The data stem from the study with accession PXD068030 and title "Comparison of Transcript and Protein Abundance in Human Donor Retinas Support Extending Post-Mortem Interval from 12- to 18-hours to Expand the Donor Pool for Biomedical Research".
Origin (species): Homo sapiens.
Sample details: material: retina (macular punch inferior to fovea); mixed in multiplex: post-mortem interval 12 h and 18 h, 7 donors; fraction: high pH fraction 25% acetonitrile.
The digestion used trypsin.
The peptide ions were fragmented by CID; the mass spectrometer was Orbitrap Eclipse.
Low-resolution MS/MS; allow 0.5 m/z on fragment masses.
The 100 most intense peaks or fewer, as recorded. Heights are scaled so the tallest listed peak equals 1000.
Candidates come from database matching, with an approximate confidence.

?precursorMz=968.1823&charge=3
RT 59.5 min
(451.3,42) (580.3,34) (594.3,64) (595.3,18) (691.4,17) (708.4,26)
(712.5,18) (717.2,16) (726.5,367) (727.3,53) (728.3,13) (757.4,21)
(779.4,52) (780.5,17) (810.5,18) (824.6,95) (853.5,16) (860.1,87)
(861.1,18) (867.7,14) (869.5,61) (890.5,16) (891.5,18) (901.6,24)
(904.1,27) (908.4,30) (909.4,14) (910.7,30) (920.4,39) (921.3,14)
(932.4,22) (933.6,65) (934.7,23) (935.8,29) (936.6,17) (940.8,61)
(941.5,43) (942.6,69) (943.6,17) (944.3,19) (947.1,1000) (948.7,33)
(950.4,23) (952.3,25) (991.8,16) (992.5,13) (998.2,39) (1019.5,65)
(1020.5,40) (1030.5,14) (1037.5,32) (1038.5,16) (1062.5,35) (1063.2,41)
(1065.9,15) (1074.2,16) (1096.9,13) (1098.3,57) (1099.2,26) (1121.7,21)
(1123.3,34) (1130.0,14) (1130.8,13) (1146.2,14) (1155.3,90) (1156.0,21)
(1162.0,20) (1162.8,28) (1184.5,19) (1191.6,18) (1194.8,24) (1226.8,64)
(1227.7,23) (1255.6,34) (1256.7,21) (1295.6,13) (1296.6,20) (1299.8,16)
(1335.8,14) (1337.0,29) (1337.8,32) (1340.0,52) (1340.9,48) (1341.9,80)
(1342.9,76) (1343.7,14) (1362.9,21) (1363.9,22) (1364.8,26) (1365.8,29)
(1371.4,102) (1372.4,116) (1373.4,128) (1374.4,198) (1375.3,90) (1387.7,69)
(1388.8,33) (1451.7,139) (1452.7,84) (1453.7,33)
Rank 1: [+304.2071]-SSDYYVK[+304.2071]PVAM[+15.9949]EEAQEK[+304.2071] (very strong, 99%)
Modifications: a TMTpro tag on the N-terminus, a TMTpro tag on K7, oxidation on M11 and a TMTpro tag on K17; Molecular formula: C110[13C]21H207N23[15N]6O41S; Intensity explained: 26%; Backbone bonds with an ion: 11 of 16; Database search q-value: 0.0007; Protein match: S-arrestin (SAG, P10523); Residues whose order the peaks leave open: S1-D3, K7-V9, E16-K17
Peaks accounted for: y2 580.3; y3 708.4; y4 779.4; y5 908.4; y6 1037.5; y8 1255.6; y11++ 942.6; y14++ 1155.3; b3 594.3; b4 757.4; b5 920.4; b9++ 824.6; b10++ 860.1; b13++ 1062.5; y10++ or b7++ 726.5; y10 or b7 1451.7; b3 isotope 595.3; y4 isotope 780.5; y5 isotope 909.4; b5 isotope 921.3; y6 isotope 1038.5; y8 isotope 1256.7